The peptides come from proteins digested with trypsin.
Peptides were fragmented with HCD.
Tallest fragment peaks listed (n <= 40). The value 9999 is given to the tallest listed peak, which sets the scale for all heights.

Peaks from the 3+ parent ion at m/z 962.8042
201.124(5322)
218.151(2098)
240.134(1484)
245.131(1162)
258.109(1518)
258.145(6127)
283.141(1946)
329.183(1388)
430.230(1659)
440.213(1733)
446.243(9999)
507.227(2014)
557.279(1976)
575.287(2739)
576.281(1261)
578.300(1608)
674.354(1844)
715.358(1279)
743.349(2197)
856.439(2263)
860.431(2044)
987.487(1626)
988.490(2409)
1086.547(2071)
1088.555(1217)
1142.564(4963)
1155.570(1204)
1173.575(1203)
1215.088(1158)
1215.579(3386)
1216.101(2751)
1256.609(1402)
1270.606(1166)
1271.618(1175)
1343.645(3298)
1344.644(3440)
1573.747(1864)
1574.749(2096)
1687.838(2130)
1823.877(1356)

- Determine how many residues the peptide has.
  It contains 26 residues.

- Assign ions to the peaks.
    201.12 b(2)
  218.15 y(2)
  240.13 b(3)-H2O
  245.13 int(PF)
  258.11 int(GAE)
  258.15 b(3)
  283.14 int(PGQ)
  329.18 b(4)
  440.21 b(5)-H2O
  446.24 y(4)
  507.23 int(PFFD)
  557.28 y(5)-H2O
  575.29 y(5)
  674.35 y(6)
  743.35 int(PFFDVH)
  860.43 y(7)
  988.49 y(8)
  1142.56 y(10)
  1215.09 y(21)++
  1256.61 y(11)
  1270.61 y(22)-H2O++
  1343.65 y(12)
  1344.64 y(12) isotope
  1573.75 y(14)
  1574.75 y(14) isotope
  1823.88 y(16)

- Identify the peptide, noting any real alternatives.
  SLGAEPFFDVHLMVSNPGQWVEPMAK
Conf.: high

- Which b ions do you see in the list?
  b2, b3 and b4.